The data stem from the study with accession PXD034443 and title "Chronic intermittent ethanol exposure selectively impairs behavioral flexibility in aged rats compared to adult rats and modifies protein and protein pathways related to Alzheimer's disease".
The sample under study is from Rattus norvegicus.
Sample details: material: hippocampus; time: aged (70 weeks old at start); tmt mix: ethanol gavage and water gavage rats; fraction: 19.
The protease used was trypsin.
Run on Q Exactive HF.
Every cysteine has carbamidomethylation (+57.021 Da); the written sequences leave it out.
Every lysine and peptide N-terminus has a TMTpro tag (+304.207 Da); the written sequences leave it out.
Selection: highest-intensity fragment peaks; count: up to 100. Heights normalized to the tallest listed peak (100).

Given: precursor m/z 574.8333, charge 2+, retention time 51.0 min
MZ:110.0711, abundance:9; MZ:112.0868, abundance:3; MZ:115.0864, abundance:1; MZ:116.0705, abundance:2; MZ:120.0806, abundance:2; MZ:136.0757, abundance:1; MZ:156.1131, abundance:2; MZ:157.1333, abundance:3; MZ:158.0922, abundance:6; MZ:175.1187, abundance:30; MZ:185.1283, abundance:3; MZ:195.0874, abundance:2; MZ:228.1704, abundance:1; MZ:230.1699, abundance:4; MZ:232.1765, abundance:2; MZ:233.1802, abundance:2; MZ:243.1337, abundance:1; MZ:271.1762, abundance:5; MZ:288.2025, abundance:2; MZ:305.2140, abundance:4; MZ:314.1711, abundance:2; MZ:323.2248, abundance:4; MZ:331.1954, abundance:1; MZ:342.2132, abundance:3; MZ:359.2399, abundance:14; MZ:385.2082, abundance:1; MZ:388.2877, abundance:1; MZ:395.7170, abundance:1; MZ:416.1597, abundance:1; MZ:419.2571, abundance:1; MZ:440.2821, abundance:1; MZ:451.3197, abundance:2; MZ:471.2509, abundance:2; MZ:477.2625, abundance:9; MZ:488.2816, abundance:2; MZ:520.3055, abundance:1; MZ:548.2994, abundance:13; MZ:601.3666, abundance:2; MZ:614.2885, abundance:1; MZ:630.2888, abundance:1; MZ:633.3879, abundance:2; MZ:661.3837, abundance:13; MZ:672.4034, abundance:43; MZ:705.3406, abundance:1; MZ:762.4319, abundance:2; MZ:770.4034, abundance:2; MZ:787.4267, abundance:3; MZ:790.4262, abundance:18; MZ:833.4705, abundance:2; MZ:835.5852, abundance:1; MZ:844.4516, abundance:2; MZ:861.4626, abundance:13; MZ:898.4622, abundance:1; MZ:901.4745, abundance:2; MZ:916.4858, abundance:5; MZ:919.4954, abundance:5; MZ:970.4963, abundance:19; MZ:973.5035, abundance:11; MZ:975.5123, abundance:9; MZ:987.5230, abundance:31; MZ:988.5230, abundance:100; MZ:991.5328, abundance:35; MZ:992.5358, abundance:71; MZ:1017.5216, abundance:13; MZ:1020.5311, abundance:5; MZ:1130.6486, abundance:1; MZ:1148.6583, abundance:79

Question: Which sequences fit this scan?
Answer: GDALEALR [very high]

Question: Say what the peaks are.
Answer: 175.1187 [y1], 288.2025 [y2], 359.2399 [y3], 488.2816 [y4], 601.3666 [y5], 672.4034 [y6], 787.4267 [y7], 477.2625 [b2], 548.2994 [b3], 661.3837 [b4], 790.4262 [b5], 861.4626 [b6], 158.0922 [y1-17], 271.1762 [y2-17], 342.2132 [y3-17], 471.2509 [y4-17], 770.4034 [y7-17], 520.3055 [a3], 633.3879 [a4], 762.4319 [a5], 833.4705 [a6], 1148.6583 [prec], 314.1711 [int. ALE], 385.2082 [int. ALEA], 112.0868 [imm. R-17], 305.2140 [cleaved tag]